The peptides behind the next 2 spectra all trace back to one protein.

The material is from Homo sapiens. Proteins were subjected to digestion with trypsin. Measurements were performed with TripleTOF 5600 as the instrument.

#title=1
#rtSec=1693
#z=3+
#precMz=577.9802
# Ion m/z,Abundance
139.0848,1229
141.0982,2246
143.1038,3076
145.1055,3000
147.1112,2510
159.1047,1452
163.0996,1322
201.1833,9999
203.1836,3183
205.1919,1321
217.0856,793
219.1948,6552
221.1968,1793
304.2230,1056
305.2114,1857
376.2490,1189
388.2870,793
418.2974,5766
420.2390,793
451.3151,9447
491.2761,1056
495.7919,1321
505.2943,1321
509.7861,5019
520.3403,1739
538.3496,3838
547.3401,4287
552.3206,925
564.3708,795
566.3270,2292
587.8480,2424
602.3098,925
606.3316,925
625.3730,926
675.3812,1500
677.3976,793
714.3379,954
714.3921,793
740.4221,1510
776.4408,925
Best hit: [iTRAQ8plex]-LEQTSEDSSK[iTRAQ8plex] (confident, 99%)
Identified fragments: cleaved tag (305.2114), b1 (418.2974), y1 (451.3151), y2-H2O (520.3403), y2 (538.3496), b2 (547.3401), y3 (625.3730), y4 (740.4221), b4 (776.4408)

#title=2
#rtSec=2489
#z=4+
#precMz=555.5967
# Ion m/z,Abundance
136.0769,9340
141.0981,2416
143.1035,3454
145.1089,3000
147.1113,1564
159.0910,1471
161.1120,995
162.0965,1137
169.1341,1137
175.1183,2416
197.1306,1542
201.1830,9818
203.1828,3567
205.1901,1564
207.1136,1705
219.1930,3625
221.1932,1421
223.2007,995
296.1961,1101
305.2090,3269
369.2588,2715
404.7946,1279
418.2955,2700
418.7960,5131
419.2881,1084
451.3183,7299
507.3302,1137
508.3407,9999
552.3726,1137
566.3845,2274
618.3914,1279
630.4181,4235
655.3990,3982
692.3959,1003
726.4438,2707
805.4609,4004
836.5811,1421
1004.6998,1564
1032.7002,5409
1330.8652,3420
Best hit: [iTRAQ8plex]-K[iTRAQ8plex]VPVVQAYAFGK[iTRAQ8plex] (confident, 99%)
Identified fragments: Y immonium (136.0769), internal VPV (296.1961), b1 2+ (369.2588), b2 2+ (418.7960), y1 (451.3183), y2 (508.3407), b5 2+ (566.3845), b6 2+ (630.4181), y3 (655.3990), y10 2+ (692.3959), y4 (726.4438), b2 (836.5811), a4 (1004.6998), b4 (1032.7002), b7 (1330.8652)

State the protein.
5'-nucleotidase (NT5E, P21589).

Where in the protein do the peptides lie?
LEQTSEDSSK (41-50), KVPVVQAYAFGK (274-285).

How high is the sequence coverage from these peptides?
22/574 residues (4%).